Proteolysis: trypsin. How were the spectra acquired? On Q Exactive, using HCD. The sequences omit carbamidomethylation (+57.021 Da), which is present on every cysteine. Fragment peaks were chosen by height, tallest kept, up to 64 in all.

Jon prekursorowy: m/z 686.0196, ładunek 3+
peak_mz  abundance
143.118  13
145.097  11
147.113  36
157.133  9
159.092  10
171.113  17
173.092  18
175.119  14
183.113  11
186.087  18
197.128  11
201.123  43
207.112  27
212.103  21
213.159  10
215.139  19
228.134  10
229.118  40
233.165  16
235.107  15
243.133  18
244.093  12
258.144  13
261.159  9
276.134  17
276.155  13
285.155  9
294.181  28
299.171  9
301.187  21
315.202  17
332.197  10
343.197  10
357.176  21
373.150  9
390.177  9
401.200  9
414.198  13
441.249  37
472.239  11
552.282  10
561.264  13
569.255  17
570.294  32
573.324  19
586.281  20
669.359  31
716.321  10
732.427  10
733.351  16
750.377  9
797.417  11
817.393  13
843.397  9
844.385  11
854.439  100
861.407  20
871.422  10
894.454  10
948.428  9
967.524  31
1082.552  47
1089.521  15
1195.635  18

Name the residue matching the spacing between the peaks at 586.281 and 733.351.
Taking the difference yields 147.070, in agreement with phenylalanine (F), residue mass 147.068.

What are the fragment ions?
{"y1 +K": 147.113, "y2 +F": 294.181, "y3 +F": 441.249, "y4 +E": 570.294, "y5 +V": 669.359, "y6 +Q": 797.417, "y7 +G": 854.439, "y8 +I": 967.524, "y9 +D": 1082.552, "y10 +I": 1195.635, "b2 +AT": 173.092, "b4 +GL": 343.197, "b5 +E": 472.239, "b6 +N": 586.281, "b7 +F": 733.351, "b8 +Q": 861.407, "b10 +ID": 1089.521, "y4-H2O": 552.282, "b3-H2O": 212.103, "b6-NH3": 569.255, "b7-NH3": 716.321, "b8-H2O": 843.397, "b8-NH3": 844.385, "a2": 145.097, "a4": 315.202, "internal GL-CO": 143.118, "internal GL": 171.113, "internal GQ": 186.087, "internal ID-CO": 201.123, "internal LE-CO": 215.139, "internal QV": 228.134, "internal ID": 229.118, "internal LE": 243.133, "internal EN": 244.093, "internal FQ": 276.134, "internal GQV": 285.155, "internal IGQ": 299.171, "internal LEN": 357.176, "internal NFQ": 390.177, "internal TGLE": 401.200, "internal GLEN": 414.198}

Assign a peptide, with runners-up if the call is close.
ATGLENFQIDIGQVEFFK
Conf.: firm
Next best: nothing close

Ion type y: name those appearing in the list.
y1, y2, y3, y4, y5, y6, y7, y8, y9 and y10.

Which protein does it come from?
ATP phosphoribosyltransferase regulatory subunit (hisZ, A3DJE9, Acetivibrio thermocellus), residues 152 to 169.